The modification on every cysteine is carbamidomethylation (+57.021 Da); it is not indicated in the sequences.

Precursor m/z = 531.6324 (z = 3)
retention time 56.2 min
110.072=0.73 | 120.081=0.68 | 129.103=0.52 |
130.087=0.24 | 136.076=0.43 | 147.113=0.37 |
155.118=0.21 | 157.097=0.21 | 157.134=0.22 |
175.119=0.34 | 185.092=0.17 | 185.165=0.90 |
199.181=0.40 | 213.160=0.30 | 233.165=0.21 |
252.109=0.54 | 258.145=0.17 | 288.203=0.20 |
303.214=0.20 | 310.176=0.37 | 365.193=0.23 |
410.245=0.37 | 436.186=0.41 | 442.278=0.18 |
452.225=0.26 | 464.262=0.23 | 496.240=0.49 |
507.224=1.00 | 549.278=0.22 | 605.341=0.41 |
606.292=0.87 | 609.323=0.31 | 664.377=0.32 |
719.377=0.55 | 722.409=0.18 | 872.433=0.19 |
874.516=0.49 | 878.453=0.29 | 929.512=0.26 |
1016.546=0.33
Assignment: LVGGHISPLLVACEK [99%]
Molecular formula: C71H121N19O20S
Precursor mass error: -0.1 ppm
Bond coverage: 9 of 14
Organism: Homo sapiens
Neutral mass: 1591.875 Da
Order not fixed by the main ion series: L1-V2, G3-H5, P8-L9, C13-E14
Fragment ions:
| m/z | ion |
|---|---|
| 110.072 | imm. H |
| 129.103 | y1-H2O |
| 130.087 | y1-NH3 |
| 147.113 | y1 |
| 157.097 | internal-VG |
| 185.092 | internal-SP |
| 185.165 | a2 |
| 213.160 | b2 |
| 252.109 | internal-GGH |
| 258.145 | y2-H2O |
| 365.193 | internal-GGHI |
| 436.186 | y3 |
| 464.262 | b5 |
| 507.224 | y4 |
| 606.292 | y5 |
| 664.377 | b7 |
| 719.377 | y6 |
| 874.516 | b9 |
| 929.512 | y8 |
| 1016.546 | y9 |

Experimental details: The sample was prepared from Homo sapiens. Fragmentation was done with HCD.